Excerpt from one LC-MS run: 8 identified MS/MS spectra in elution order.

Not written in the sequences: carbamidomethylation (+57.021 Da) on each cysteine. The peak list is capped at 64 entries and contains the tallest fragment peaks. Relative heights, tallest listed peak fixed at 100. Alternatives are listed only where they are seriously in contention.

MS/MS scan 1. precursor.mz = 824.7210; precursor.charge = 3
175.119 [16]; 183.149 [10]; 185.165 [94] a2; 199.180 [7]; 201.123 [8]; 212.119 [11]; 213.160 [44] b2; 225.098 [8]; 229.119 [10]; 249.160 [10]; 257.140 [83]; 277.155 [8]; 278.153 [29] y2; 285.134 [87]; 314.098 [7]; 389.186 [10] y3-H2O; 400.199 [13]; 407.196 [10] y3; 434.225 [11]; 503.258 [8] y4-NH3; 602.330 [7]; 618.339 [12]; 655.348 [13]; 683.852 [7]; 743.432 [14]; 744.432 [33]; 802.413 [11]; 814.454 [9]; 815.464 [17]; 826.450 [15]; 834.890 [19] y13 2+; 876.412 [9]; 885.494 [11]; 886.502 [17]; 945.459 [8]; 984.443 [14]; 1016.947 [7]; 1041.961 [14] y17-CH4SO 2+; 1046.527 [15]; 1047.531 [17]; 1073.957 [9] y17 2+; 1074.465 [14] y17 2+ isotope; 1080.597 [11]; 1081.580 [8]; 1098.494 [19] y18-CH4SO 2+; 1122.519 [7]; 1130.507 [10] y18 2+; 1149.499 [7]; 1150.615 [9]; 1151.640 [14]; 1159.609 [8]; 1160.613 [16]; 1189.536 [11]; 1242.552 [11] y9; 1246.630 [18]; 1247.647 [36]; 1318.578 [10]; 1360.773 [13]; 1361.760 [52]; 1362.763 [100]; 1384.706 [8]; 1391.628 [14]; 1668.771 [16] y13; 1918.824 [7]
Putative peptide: VIIDSEM[Oxidation]PLTDREYCNLEMK (90%)
Elemental formula: C104H170N26O37S3; Source protein: Inactive ribonuclease-like protein 9 (JEQ12_017984, A0A836D054); Taxon: Ovis aries; Observed mass: 2471.141 Da

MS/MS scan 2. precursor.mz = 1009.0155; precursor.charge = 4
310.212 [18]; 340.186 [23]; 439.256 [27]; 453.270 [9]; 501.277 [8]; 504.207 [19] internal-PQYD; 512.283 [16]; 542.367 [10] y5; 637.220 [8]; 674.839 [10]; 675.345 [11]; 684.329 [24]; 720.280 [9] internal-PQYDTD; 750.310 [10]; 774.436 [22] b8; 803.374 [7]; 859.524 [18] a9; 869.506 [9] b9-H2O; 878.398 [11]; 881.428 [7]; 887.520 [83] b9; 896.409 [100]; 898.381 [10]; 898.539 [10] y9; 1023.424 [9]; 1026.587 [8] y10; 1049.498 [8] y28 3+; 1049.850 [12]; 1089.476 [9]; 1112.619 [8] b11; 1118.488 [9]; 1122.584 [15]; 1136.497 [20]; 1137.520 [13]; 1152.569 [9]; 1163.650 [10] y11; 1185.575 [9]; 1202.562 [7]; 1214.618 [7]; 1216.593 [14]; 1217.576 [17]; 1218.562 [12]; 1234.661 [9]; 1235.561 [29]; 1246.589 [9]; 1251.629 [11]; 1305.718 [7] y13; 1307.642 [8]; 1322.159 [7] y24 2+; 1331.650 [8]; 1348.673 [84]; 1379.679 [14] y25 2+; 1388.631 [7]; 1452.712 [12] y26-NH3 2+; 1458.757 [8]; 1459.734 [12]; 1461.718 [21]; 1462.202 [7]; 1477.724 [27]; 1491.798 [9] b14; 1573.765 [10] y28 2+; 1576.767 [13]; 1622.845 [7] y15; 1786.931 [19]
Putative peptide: KIVSTTSGIPQYDTDEDTAIFKMWAAHQAAVDVAKPK (90%)
Elemental formula: C180H282N46O57S; Observed mass: 4032.033 Da

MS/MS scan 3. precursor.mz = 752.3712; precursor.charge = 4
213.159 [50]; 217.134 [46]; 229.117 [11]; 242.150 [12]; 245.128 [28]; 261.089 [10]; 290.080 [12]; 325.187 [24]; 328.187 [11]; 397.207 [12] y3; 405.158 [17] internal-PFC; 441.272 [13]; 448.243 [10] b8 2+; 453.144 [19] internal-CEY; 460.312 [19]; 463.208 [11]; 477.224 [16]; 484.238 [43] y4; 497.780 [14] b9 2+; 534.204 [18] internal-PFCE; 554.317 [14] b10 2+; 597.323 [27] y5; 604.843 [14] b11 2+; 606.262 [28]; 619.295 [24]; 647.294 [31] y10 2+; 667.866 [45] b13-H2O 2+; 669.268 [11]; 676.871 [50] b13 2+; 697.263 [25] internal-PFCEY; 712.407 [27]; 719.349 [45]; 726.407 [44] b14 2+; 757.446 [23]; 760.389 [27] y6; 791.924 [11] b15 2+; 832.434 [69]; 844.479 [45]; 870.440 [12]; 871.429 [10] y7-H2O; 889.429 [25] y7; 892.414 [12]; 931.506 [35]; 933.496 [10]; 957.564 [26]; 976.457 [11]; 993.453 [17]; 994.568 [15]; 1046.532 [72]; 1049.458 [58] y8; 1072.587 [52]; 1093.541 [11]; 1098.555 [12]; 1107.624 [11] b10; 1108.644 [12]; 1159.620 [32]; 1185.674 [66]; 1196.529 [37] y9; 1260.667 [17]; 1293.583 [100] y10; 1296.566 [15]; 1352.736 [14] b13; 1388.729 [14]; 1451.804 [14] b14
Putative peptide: KIISGVHCVLTSGVMMPFCEYISSYK (99%)
Elemental formula: C134H212N32O38S4; Source protein: Inactive ribonuclease-like protein 9 (JEQ12_017984, A0A836D054); Taxon: Ovis aries; Observed mass: 3005.456 Da

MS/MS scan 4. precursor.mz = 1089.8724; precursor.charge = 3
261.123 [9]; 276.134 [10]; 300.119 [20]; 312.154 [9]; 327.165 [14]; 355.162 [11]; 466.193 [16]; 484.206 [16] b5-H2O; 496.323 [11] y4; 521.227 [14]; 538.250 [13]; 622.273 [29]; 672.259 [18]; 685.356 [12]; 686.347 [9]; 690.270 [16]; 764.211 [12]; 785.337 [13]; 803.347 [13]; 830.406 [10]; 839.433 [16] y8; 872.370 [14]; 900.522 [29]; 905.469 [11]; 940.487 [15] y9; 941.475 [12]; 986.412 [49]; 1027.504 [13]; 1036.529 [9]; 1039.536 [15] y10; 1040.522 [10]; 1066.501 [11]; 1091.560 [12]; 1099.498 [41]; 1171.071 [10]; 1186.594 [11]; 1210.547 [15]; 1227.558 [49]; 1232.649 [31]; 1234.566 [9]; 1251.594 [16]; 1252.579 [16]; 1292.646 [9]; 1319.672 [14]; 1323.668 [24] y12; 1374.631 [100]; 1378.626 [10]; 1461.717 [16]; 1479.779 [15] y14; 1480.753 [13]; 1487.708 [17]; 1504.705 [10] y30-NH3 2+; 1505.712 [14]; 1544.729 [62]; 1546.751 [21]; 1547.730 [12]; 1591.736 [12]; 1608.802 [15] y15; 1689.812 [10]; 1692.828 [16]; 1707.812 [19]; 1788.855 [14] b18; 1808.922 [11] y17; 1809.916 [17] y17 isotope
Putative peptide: ELDGSLSGAVNGMDITVEGVHFVTGGNDHLVK (90%)
Elemental formula: C140H223N39O49S; Observed mass: 3266.595 Da

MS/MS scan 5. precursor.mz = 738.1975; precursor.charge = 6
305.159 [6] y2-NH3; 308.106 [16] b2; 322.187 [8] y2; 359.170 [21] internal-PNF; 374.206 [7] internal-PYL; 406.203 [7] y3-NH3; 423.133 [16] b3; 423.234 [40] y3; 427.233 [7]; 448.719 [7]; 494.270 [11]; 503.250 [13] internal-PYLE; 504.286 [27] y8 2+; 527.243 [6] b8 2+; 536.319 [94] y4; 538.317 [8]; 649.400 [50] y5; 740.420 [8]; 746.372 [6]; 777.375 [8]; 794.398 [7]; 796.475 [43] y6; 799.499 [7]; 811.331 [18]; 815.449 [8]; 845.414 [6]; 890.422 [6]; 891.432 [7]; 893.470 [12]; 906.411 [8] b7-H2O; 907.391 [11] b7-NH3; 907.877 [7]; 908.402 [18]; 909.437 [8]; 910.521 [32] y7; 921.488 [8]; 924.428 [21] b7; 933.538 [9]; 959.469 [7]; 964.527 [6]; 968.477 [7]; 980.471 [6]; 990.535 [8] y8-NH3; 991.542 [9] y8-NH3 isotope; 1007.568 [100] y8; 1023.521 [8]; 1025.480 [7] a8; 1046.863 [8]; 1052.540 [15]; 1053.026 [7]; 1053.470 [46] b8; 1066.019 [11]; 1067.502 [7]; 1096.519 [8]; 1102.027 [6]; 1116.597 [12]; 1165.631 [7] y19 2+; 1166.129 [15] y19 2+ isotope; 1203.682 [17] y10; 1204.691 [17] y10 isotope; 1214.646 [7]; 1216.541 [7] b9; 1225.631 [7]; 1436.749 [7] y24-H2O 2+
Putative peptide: FCDKPYLEYASCTNTMIVKYTRMPNHPVPNFLLTFR (90%)
Elemental formula: C201H303N51O54S4; Source protein: CUB domain-containing protein (JEQ12_011725, A0A836CSK9); Taxon: Ovis aries; Observed mass: 4423.141 Da

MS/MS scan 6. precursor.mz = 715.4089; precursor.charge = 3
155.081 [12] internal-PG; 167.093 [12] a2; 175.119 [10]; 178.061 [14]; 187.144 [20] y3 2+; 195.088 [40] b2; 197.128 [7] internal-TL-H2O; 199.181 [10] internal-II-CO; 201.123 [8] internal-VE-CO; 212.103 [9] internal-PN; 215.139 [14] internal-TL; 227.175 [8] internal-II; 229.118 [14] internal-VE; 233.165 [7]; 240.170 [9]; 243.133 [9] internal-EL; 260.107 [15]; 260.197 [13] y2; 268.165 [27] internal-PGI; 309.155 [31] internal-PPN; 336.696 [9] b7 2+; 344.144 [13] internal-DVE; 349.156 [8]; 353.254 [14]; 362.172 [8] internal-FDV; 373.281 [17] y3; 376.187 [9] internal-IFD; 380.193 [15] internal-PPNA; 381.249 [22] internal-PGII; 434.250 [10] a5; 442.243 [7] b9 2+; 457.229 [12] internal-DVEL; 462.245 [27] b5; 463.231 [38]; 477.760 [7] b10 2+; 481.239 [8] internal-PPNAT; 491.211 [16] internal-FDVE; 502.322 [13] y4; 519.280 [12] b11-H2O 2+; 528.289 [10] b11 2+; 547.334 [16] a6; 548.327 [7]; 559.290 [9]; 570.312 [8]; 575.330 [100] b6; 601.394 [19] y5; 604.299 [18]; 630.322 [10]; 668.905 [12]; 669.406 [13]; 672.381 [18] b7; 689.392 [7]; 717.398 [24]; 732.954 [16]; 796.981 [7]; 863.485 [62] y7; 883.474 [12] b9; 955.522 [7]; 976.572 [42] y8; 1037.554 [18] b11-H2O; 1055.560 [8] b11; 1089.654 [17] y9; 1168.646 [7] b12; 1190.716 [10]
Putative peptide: GHPGIIPPNATLIFDVELLK (99%)
Elemental formula: C101H162N24O27; Observed mass: 2143.205 Da

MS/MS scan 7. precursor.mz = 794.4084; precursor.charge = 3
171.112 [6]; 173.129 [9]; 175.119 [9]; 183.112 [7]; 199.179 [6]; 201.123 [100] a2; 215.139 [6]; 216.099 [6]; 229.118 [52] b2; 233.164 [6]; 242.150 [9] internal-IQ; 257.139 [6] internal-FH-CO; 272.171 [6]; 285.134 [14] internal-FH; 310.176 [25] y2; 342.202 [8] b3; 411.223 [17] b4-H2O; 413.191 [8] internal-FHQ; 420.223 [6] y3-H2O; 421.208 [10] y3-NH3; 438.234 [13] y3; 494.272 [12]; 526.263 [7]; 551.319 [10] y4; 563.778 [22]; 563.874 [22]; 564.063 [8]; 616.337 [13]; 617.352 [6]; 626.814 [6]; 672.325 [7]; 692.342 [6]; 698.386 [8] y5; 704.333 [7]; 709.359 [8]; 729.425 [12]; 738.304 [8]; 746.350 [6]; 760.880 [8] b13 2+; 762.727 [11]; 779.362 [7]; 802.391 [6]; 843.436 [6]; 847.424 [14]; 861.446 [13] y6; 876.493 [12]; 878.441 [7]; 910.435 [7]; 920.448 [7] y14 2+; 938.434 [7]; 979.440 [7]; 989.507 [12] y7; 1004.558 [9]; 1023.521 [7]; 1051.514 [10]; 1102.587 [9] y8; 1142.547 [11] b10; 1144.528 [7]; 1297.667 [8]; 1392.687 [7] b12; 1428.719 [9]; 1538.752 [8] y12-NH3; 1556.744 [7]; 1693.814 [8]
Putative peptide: DLLSIFHQMGHIQYFLQYK (99%)
Elemental formula: C113H165N27O28S; Observed mass: 2380.203 Da

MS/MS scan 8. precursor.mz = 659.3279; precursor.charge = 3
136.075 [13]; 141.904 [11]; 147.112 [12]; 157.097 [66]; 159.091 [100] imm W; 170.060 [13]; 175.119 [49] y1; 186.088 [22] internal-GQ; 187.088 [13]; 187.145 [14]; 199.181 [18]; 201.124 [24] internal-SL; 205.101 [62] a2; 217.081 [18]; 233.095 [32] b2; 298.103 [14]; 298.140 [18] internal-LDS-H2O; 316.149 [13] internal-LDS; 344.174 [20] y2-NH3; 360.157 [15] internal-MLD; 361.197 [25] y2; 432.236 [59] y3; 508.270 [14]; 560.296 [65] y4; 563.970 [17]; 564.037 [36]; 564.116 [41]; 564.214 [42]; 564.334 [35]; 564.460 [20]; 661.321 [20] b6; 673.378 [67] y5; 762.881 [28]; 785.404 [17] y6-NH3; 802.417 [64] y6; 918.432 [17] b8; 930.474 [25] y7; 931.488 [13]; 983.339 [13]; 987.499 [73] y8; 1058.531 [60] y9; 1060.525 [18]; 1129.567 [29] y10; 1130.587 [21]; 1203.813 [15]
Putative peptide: TMLDSLWAAGQELQAWR (99%)
Elemental formula: C88H134N24O26S; Source protein: Triokinase and FMN cyclase (TKFC, A0AC11BKL8); Taxon: Ovis aries; Observed mass: 1974.962 Da

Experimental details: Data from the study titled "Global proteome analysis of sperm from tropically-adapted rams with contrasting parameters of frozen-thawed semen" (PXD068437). Sample: Ovis aries. Recorded for this sample: strain: hair sheep. The proteins underwent trypsin digestion. Acquisition instrument: Q Exactive Plus.